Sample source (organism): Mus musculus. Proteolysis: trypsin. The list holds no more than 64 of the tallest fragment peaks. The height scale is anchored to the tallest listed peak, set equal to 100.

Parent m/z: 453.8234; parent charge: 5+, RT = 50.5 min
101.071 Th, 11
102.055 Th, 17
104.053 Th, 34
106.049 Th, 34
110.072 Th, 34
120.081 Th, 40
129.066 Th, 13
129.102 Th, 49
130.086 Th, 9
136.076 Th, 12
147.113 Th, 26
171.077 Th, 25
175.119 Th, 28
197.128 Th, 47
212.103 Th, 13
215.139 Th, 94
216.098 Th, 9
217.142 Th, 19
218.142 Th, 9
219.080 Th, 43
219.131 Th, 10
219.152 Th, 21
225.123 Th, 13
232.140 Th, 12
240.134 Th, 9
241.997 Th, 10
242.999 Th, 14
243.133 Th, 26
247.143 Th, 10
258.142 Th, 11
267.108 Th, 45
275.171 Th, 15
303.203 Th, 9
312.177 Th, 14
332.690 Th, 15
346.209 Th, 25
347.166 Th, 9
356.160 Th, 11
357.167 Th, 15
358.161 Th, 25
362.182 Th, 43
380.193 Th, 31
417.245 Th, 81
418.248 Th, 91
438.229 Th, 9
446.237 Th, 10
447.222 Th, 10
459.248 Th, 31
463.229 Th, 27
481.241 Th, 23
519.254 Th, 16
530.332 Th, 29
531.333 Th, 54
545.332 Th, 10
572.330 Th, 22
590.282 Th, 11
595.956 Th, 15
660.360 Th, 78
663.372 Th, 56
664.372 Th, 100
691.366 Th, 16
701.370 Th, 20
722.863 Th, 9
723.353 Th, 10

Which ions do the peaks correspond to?
175.119: y1 +R, 312.177: y2 +H, 459.248: y3 +F, 572.330: y4 +I, 701.370: y5 +E, 722.863: y11^2, 267.108: b2 +HE, 380.193: b3 +L, 481.241: b4 +T, 362.182: b3-18, 463.229: b4-18, 101.071: imm Q, 102.055: imm E, 110.072: imm H, 120.081: imm F

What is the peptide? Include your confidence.
HELTPNEDEKQDKEIFHR, probability 99%

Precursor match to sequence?
theoretical_mz=453.8237; error=-0.7 ppm.

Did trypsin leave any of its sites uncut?
Total missed: 2 (after K10 and K13).

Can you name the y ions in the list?
y1, y2, y3, y4, y5 and y11.

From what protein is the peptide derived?
Sodium/hydrogen exchanger 3 (Slc9a3, G3X939), residues 634 to 651.